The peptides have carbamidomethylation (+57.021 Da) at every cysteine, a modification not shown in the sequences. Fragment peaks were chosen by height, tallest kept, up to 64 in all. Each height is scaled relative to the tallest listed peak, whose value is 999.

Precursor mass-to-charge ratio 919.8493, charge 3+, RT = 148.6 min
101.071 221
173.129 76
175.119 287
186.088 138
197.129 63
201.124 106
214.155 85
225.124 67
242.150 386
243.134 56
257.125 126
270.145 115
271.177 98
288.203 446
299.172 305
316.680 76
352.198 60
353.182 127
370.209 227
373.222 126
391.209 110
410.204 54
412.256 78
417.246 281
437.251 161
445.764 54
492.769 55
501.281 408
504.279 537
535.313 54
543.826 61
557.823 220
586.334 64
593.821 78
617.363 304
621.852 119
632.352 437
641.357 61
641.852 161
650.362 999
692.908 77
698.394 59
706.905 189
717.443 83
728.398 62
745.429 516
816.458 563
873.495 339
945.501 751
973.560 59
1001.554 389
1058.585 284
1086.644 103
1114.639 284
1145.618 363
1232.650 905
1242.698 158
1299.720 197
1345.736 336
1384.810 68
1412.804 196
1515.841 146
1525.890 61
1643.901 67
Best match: RYALQLQQIQGLISSIEAQLSELR (firm, 99%)
PTMs: none
Error: +2.8 ppm
Explained intensity: 89%
Bonds covered: 19 of 23
Taxon: Homo sapiens
Precursor neutral mass: 2756.526 Da
Identified fragments:
175.119 y1
288.203 y2
417.246 y3
504.279 y4
617.363 y5
816.458 y7
945.501 y8
1058.585 y9
1145.618 y10
1232.650 y11
1345.736 y12
1515.841 y14
1643.901 y15
391.209 b3
632.352 b5
316.680 b5^2
373.222 b6^2
873.495 b7
437.251 b7^2
1001.554 b8
501.281 b8^2
1114.639 b9
557.823 b9^2
1242.698 b10
621.852 b10^2
1299.720 b11
650.362 b11^2
1412.804 b12
706.905 b12^2
1525.890 b13
271.177 y2-NH3
492.769 b8-NH3^2
641.357 b11-H2O^2
641.852 b11-NH3^2
698.394 b12-NH3^2
973.560 a8
1086.644 a9
1384.810 a12
173.129 int IS-CO
186.088 int QG
201.124 int IS
214.155 int LQ-CO
225.124 int IE-H2O
242.150 int LQ
243.134 int IE
257.125 int QQ
299.172 int IQG
370.209 int QLQ
412.256 int IQGL
101.071 Q immonium

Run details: The sample derives from Homo sapiens. The sample: material: stimulated saliva; extract: LysC and trypsin digest; method: nano-LC C18 reversed phase, Q Exactive HF, top12 DDA HCD. The spectra were recorded with HCD fragmentation.